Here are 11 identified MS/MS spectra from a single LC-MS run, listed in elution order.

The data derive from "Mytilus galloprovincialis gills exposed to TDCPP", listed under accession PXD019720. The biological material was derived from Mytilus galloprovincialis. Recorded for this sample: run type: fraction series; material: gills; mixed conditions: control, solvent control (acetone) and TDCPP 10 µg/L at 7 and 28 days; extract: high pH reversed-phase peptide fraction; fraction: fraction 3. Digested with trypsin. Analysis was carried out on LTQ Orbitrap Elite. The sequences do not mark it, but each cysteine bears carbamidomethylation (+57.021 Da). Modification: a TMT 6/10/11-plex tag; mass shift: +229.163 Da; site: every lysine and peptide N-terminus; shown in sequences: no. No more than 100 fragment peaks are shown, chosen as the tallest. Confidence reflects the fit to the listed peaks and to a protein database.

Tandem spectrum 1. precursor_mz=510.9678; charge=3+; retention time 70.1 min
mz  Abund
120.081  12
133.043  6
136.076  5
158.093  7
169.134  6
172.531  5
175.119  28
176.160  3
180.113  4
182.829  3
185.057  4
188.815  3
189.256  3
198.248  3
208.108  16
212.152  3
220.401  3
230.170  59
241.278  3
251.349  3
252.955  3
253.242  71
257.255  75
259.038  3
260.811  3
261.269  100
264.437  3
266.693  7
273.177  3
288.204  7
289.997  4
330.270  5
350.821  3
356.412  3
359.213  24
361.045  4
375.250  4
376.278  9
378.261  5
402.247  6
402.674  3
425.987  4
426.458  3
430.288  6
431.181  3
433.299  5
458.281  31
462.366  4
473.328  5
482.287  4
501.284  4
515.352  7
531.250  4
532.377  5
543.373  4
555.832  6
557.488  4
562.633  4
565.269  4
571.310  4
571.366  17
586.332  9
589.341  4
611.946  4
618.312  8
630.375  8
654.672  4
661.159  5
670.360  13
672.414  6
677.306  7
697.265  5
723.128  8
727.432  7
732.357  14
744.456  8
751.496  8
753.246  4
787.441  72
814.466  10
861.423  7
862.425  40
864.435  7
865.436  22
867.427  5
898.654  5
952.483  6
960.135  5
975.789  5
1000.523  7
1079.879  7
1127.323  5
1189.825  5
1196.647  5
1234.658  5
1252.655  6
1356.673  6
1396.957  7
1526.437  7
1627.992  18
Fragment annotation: b5 at 787.441, tag ion at 230.170, b2 at 458.281, y1 at 175.119, b1 at 359.213, b3 at 571.366, y4 at 744.456, y3-17 at 630.375, y2-17 at 515.352, y4-17 at 727.432, y1-17 at 158.093, y2^2+ at 266.693, b4 at 672.414, a2 at 430.288, y2 at 532.377, a3 at 543.373
Peptide call: EVLTDPDKR (very strong)
Molecular formula: C61[13C]8H117N15[15N]2O21
Mass error: -0.2 ppm
Share of listed intensity explained: 29%
Species: Mytilus galloprovincialis

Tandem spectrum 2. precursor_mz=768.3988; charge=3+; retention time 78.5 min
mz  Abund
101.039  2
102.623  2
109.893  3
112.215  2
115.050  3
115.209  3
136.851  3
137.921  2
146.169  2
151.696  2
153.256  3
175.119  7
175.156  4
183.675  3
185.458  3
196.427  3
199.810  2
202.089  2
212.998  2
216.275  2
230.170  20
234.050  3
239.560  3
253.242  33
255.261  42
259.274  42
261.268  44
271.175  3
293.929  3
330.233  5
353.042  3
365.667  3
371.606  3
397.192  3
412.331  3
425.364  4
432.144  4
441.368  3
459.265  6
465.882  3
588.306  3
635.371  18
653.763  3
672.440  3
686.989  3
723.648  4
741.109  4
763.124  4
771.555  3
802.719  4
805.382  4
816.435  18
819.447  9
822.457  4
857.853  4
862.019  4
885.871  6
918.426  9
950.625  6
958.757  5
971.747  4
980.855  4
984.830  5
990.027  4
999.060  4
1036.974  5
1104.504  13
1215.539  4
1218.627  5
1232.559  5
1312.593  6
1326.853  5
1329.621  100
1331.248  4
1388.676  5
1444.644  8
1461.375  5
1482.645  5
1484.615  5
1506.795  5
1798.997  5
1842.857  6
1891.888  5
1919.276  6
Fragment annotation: y11 at 1329.621, tag ion at 230.170, y9 at 1104.504, y8 at 918.426, y12 at 1444.644, y1 at 175.119, y11-17 at 1312.593, y4 at 459.265, y10 at 1232.559, a1 at 330.233, y10-17 at 1215.539, y2-17 at 271.175, y5 at 588.306
Peptide call: QGSKDPQWNSEEGNLR (very strong)
Molecular formula: C92[13C]8H157N27[15N]2O33
Mass error: +1.7 ppm
Share of listed intensity explained: 30%
Species: Mytilus galloprovincialis

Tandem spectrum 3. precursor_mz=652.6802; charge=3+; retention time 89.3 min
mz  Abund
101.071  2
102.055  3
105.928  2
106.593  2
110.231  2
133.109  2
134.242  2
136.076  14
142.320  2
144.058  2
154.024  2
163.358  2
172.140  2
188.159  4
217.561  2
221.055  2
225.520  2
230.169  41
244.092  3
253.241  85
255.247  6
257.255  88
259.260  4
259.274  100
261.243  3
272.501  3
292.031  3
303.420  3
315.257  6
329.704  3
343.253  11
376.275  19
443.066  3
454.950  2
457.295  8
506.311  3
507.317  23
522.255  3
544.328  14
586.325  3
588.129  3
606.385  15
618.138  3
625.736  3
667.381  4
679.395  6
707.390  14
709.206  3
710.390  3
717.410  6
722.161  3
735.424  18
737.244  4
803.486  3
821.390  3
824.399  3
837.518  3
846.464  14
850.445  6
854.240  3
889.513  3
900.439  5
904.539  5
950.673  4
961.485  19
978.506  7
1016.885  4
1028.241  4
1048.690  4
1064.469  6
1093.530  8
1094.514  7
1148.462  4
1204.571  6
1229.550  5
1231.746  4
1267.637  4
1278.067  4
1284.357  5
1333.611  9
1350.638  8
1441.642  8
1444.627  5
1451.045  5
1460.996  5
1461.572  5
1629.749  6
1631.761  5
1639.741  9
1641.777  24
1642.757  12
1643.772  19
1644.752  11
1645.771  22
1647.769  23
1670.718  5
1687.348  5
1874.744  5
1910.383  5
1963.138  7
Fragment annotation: tag ion at 230.169, y2 at 507.317, y1 at 376.275, b6-17 at 961.485, y4 at 735.424, y3 at 606.385, immonium Y at 136.076, b4 at 707.390, b3 at 544.328, b5-17 at 846.464, b1 at 343.253, b9-17 at 1333.611, y7 at 1093.530, b9 at 1350.638, b2 at 457.295, b6 at 978.506, y5 at 850.445, b8-17 at 1204.571, a4 at 679.395, a1 at 315.257, y4-18 at 717.410, immonium E at 102.055, immonium Q at 101.071
Peptide call: LNSYRDQDEVMK (very strong)
Molecular formula: C78[13C]8H140N20[15N]2O27S
Mass error: -0.0 ppm
Share of listed intensity explained: 30%

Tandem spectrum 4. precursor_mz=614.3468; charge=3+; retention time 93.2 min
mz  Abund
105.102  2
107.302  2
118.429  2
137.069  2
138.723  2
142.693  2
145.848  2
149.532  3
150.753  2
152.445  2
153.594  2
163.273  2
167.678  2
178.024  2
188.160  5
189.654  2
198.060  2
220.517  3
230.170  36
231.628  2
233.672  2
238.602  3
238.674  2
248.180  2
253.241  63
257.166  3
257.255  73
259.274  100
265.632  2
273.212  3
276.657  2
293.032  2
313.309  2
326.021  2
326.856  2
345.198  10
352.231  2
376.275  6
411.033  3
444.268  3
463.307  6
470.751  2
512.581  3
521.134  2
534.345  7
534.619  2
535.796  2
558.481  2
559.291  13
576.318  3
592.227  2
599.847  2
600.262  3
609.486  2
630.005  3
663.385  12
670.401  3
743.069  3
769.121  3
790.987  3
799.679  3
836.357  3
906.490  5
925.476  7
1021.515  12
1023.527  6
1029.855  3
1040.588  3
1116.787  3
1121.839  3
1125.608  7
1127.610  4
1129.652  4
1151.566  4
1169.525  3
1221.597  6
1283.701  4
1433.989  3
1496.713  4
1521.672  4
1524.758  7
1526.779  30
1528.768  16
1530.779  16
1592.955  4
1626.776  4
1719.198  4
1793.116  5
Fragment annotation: tag ion at 230.170, b3 at 559.291, y4 at 663.385, b1 at 345.198, y6 at 925.476, y3 at 534.345, y1 at 376.275, y2 at 463.307, b2 at 444.268
Peptide call: DVDKFDEASK (strong)
Molecular formula: C73[13C]12H136N15[15N]3O26
Mass error: -0.1 ppm
Share of listed intensity explained: 16%
Species: Mytilus galloprovincialis

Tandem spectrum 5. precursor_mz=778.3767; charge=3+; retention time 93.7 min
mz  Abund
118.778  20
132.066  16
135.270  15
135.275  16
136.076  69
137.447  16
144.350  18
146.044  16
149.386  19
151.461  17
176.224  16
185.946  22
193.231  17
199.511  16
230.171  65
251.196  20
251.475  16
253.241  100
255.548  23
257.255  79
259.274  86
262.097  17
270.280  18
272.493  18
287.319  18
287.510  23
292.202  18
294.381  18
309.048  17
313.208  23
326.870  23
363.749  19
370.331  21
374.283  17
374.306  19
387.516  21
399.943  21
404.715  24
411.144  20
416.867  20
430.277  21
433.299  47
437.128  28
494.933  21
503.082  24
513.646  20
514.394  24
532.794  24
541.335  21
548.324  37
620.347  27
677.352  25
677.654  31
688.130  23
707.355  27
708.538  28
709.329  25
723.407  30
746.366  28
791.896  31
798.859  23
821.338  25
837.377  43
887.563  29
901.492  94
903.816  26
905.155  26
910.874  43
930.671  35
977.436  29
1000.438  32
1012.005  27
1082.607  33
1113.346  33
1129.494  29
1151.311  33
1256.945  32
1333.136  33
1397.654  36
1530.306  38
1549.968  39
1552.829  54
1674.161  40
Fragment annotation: y7 at 901.492, immonium Y at 136.076, tag ion at 230.171, y2 at 433.299, b5 at 837.377, y3 at 548.324, b6 at 1000.438, b7 at 1129.494, b4 at 677.352
Peptide call: SQMTCYETTTPANADGK (strong)
Molecular formula: C91[13C]8H159N23[15N]2O35S2
Mass error: +0.1 ppm
Share of listed intensity explained: 18%
Species: Mytilus galloprovincialis

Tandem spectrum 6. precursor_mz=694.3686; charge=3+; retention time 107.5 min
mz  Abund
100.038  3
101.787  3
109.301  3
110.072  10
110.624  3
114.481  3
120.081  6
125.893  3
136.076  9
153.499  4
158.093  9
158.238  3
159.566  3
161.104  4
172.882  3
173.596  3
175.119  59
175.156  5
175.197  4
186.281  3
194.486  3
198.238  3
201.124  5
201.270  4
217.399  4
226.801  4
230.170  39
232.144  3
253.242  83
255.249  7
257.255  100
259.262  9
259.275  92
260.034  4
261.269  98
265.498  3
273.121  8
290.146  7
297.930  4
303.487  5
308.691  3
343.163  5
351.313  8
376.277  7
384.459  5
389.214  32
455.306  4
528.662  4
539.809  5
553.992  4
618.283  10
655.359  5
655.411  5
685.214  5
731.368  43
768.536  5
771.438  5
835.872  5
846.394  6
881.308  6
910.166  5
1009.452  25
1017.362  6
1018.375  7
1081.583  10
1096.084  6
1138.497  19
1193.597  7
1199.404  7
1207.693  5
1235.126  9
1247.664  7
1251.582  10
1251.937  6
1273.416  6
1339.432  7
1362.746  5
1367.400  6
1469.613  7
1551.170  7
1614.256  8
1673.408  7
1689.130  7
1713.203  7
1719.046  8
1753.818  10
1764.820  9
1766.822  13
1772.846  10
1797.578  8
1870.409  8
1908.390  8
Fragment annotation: y1 at 175.119, y6 at 731.368, tag ion at 230.170, y3 at 389.214, y8 at 1009.452, y9 at 1138.497, y5 at 618.283, y10 at 1251.582, immonium Y at 136.076, y1-17 at 158.093, y2-17 at 273.121, y2 at 290.146, y7 at 846.394, internal-DLN at 343.163
Peptide call: NKELEYDLNDVDR (very strong)
Molecular formula: C84[13C]8H147N21[15N]2O31
Mass error: -0.1 ppm
Share of listed intensity explained: 26%

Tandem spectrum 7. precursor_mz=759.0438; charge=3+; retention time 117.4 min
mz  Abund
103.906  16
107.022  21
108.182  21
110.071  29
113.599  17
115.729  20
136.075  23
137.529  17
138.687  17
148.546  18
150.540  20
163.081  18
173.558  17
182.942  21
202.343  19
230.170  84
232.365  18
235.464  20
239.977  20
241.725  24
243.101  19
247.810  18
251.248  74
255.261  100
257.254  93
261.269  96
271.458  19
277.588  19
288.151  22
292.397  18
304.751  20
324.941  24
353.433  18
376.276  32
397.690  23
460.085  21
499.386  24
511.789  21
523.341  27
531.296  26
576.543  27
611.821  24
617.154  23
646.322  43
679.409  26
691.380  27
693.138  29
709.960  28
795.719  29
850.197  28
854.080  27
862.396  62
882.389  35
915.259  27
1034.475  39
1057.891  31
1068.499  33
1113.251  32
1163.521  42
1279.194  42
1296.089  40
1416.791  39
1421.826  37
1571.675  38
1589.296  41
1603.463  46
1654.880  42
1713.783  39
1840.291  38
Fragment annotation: tag ion at 230.170, b6 at 862.396, b4 at 646.322, b9 at 1163.521, b8 at 1034.475, y1 at 376.276, y2 at 523.341, b3 at 531.296
Peptide call: ETADTDTAEQVM[Oxidation]QSFK (strong)
Molecular formula: C90[13C]8H157N21[15N]2O36S
Mass error: +0.2 ppm
Share of listed intensity explained: 16%
Species: Mytilus galloprovincialis

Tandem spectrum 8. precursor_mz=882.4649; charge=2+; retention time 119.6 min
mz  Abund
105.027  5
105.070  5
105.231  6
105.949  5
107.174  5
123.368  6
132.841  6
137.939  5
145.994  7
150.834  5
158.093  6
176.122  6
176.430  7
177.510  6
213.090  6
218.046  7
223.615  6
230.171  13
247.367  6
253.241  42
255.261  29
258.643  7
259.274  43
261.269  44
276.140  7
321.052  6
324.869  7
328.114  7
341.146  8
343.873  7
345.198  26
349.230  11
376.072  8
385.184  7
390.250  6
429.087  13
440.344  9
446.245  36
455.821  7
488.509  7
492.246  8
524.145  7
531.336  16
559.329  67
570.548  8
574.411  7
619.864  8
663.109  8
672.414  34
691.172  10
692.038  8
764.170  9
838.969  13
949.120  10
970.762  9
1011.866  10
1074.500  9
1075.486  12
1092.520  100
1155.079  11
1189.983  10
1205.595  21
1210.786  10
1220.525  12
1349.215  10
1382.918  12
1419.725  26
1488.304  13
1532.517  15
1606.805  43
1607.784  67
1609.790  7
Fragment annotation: y10 at 1092.520, b3 at 559.329, b2 at 446.245, b4 at 672.414, b1 at 345.198, y13 at 1419.725, y11 at 1205.595, a3 at 531.336, tag ion at 230.171, y10-17 at 1075.486, y10-18 at 1074.500, y4 at 492.246, y1-17 at 158.093
Peptide call: DTLIPSSSLEESTR (strong)
Molecular formula: C71[13C]4H127N18[15N]O29
Mass error: +0.0 ppm
Share of listed intensity explained: 35%
Species: Mytilus galloprovincialis

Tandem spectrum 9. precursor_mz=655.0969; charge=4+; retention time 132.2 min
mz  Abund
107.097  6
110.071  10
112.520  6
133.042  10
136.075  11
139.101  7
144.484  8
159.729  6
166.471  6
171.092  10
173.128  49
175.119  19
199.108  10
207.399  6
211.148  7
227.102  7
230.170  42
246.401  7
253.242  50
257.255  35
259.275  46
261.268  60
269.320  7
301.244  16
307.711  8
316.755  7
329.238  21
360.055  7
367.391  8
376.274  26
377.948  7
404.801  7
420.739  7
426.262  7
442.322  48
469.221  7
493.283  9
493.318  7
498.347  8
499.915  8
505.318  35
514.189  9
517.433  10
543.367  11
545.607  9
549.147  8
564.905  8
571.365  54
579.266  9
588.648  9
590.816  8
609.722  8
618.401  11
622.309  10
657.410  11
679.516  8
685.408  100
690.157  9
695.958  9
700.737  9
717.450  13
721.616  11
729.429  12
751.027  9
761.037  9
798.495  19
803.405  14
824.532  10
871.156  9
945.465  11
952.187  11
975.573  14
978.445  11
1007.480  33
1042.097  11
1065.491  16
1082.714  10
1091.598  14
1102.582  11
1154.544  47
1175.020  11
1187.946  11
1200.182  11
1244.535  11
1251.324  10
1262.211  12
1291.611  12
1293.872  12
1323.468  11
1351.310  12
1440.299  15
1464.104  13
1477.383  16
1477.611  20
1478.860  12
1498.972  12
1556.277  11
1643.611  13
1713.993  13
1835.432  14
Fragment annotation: b4 at 685.408, b3 at 571.365, b2 at 442.322, tag ion at 230.170, y2 at 505.318, y1 at 376.274, b1 at 329.238, b5 at 798.495, a1 at 301.244, y4-17 at 729.429, a4 at 657.410, y3 at 618.401, a3 at 543.367, immonium C(cam) at 133.042
Peptide call: VLENLNCGNDERIDQLEK (strong)
Molecular formula: C104[13C]8H187N29[15N]2O38S
Mass error: +0.1 ppm
Share of listed intensity explained: 27%

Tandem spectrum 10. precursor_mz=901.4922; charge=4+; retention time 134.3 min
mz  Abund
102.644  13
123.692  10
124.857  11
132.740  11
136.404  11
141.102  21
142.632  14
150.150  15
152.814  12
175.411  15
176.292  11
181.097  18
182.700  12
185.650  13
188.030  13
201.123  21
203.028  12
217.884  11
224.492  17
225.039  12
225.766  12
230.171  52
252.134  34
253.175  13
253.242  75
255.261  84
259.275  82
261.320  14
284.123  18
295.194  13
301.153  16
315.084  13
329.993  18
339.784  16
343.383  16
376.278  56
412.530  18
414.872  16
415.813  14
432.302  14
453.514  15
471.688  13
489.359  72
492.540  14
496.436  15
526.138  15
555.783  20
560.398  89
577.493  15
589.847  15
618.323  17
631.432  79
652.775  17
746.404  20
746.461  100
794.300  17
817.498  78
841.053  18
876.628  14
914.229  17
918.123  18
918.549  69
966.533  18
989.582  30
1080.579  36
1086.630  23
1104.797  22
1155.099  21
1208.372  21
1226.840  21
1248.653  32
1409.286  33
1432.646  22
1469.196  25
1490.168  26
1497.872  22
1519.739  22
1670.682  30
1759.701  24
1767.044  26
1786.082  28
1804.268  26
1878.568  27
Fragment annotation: y5 at 746.461, y3 at 560.398, y4 at 631.432, y6 at 817.498, y2 at 489.359, y7 at 918.549, y1 at 376.278, tag ion at 230.171, b12^2+ at 1080.579, y8 at 989.582, y9 at 1086.630, internal-DPA at 284.123, b10^2+ at 966.533
Peptide call: KEEKQEEEVDIDLEDPATADAALK (strong)
Molecular formula: C145[13C]16H264N32[15N]4O55
Mass error: +0.3 ppm
Share of listed intensity explained: 33%
Species: Mytilus galloprovincialis

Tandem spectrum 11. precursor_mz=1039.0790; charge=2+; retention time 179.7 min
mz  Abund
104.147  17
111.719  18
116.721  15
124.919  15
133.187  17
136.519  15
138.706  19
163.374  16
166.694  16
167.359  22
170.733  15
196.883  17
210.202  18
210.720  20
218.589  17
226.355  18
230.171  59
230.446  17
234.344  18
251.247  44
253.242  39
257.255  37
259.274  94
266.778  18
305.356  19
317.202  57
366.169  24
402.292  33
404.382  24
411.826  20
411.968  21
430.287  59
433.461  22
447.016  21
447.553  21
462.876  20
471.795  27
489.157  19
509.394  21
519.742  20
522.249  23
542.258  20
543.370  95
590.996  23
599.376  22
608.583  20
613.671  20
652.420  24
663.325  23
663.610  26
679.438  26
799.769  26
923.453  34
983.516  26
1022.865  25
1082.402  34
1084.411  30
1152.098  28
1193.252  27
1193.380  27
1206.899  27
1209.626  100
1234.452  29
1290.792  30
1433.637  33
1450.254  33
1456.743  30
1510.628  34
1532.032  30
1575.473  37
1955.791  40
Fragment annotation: y8 at 1209.626, b3 at 543.370, tag ion at 230.171, b2 at 430.287, b1 at 317.202, a2 at 402.292, y6 at 983.516, y3 at 652.420
Peptide call: SLLPIDPETDDLYK (strong)
Molecular formula: C89[13C]8H155N17[15N]2O30
Mass error: +1.8 ppm
Share of listed intensity explained: 22%
Species: Mytilus galloprovincialis